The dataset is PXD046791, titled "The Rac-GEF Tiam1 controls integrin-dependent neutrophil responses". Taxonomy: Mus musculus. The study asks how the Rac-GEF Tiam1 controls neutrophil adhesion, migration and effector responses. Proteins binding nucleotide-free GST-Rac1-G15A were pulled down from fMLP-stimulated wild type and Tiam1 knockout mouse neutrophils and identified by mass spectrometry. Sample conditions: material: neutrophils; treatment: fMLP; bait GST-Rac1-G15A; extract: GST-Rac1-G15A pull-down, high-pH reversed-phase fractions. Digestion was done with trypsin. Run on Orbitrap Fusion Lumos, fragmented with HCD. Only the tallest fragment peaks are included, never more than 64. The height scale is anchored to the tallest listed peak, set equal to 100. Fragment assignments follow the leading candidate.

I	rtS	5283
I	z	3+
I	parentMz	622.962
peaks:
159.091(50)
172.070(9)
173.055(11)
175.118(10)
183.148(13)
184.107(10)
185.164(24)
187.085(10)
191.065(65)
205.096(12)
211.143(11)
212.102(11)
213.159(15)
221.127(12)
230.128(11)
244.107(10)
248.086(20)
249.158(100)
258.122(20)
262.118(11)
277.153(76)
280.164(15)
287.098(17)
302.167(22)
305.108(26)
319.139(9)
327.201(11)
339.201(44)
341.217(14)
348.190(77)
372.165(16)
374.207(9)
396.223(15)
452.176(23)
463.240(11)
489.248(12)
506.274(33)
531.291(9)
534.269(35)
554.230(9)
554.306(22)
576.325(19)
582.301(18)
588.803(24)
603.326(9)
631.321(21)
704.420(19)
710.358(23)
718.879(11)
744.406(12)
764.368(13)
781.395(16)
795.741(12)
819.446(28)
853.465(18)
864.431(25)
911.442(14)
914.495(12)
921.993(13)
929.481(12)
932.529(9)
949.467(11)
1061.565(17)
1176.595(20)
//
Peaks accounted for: a2 = 249.158; b3 = 348.190; b2 = 277.153; y2 = 191.065; W immonium = 159.091; int(PLQ) = 339.201; b4 = 534.269; a4 = 506.274; y4 = 305.108; y5 = 452.176; int(PLQGWQ) = 710.358; b5 = 631.321; int(AW) = 258.122; y3 = 248.086; int(PLQGW) = 582.301; y4-H2O = 287.098; int(QGW) = 372.165; int(PLQG) = 396.223; int(PL-CO) = 183.148; b8 = 929.481; int(FG) = 205.096; b6 = 744.406; y2-H2O = 173.055; int(PL) = 211.143; int(AW-CO) = 230.128; int(FGG) = 262.118; int(GW) = 244.107; a5 = 603.326; int(FGGG) = 319.139; int(GGG) = 172.070
Call: YIAWPLQGWQATFGGGD
Reliability: 99%
Modified residues: none | Chemical formula: C89H119N21O24 | Monoisotopic mass: 1865.8737 Da | Intensity explained: 62% | Backbone bonds with an ion: 10 of 16 | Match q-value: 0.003 | Order not shown by the fragments: Y1-I2, Q7-G8, W9-T12, G16-D17